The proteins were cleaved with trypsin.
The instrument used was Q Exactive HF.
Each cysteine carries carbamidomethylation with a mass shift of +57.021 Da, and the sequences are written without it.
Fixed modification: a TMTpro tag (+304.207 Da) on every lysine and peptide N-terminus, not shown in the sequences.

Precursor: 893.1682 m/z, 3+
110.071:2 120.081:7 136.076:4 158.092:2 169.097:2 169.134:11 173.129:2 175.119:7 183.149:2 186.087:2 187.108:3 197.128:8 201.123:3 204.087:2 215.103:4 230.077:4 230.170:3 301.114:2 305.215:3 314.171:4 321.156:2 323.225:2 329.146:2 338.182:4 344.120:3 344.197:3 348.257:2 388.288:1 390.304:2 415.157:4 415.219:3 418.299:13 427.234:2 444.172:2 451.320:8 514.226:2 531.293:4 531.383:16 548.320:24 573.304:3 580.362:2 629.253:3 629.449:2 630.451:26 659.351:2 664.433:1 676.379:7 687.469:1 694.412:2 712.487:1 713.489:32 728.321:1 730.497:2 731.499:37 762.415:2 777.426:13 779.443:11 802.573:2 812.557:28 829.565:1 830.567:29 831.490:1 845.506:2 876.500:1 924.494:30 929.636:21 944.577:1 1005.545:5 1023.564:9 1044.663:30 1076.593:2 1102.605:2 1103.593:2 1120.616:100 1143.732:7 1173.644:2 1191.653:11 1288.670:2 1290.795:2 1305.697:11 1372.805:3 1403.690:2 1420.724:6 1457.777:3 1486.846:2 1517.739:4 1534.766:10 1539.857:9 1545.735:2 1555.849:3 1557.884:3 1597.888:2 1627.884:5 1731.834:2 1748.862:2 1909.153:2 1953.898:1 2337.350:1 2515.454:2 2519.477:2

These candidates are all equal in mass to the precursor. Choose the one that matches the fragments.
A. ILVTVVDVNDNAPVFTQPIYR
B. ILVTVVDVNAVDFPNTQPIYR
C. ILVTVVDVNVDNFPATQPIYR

A: ILVTVVDVNDNAPVFTQPIYR. Number of matched b and y ions: 24 for A, 16 for B and 16 for C.

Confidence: high
Peaks accounted for: 175.119 [y1], 338.182 [y2], 548.320 [y4], 676.379 [y5], 777.426 [y6], 924.494 [y7], 1023.564 [y8], 1120.616 [y9], 1191.653 [y10], 1305.697 [y11], 1420.724 [y12], 1534.766 [y13], 1748.862 [y15], 418.299 [b1], 531.383 [b2], 630.451 [b3], 731.499 [b4], 830.567 [b5], 929.636 [b6], 1044.663 [b7], 1143.732 [b8], 1372.805 [b10], 1486.846 [b11], 1557.884 [b12], 158.092 [y1-NH3], 321.156 [y2-NH3], 531.293 [y4-NH3], 659.351 [y5-NH3], 1005.545 [y8-H2O], 1102.605 [y9-H2O], 1103.593 [y9-NH3], 1173.644 [y10-H2O], 1288.670 [y11-NH3], 1403.690 [y12-NH3], 1517.739 [y13-NH3], 1731.834 [y15-NH3], 713.489 [b4-H2O], 812.557 [b5-H2O], 390.304 [a1], 802.573 [a5], 169.097 [int AP], 169.134 [int PV-CO], 173.129 [int VT-CO], 186.087 [int NA], 187.108 [int VD-CO], 197.128 [int PV], 201.123 [int VT], 215.103 [int VD], 230.077 [int ND], 301.114 [int DNA], 314.171 [int VVD], 329.146 [int DVN], 344.120 [int NDN], 344.197 [int PVF], 415.157 [int NDNA], 415.219 [int TVVD], 444.172 [int DVND], 573.304 [int PVFTQ], 120.081 [Imm-F], 136.076 [Imm-Y], 305.215 [intact tag]